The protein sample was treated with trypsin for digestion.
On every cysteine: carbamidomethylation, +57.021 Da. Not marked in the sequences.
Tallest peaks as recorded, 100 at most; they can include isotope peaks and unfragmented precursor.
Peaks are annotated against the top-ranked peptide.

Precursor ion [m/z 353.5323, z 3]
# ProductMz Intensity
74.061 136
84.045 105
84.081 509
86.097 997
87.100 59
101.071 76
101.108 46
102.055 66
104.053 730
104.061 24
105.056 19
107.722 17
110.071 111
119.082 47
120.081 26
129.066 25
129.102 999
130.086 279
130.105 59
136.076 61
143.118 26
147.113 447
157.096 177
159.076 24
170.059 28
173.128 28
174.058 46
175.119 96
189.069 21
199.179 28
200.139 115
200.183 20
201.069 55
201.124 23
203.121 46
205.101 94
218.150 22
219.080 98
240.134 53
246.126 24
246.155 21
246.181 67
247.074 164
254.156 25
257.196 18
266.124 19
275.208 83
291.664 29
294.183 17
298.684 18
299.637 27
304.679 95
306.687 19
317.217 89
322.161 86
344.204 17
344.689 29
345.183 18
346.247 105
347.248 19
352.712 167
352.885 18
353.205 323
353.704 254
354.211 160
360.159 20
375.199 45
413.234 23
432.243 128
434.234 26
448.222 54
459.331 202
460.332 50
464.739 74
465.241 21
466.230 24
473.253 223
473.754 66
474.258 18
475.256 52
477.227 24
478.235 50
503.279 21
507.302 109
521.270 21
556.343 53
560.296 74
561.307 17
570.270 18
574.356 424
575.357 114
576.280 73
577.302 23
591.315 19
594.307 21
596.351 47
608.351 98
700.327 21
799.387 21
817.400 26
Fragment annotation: 129.10 y(1)-H2O, 86.10 imm(L/I), 84.08 imm(K-NH3), 147.11 y(1), 130.09 y(1)-NH3, 473.25 y(9)++, 74.06 y(1)++, 432.24 y(4), 84.05 imm(E-H2O), 317.22 y(3), 101.07 imm(Q), 464.74 y(9)-NH3++, 560.30 y(6), 246.18 y(2), 102.06 imm(E), 473.75 y(9)++ isotope, 87.10 imm(L/I) isotope, 130.11 y(1)-H2O isotope, 448.22 b(9)-NH3++, 101.11 imm(K), 344.69 y(7)++, 817.40 y(8), 465.24 y(9)-NH3++ isotope, 503.28 y(5), 799.39 y(8)-H2O, 474.26 y(9)++ 2nd isotope
First choice: IKEQGADAVK
Confidence: firm, 99%
Competing matches: nothing close
Modifications: none | Formula: C45H79N13O16 | Theoretical neutral mass: 1057.5768 Da | Bonds covered: 9 of 9 | Precursor neutral mass: 1057.575 Da | Order not shown by the fragments: none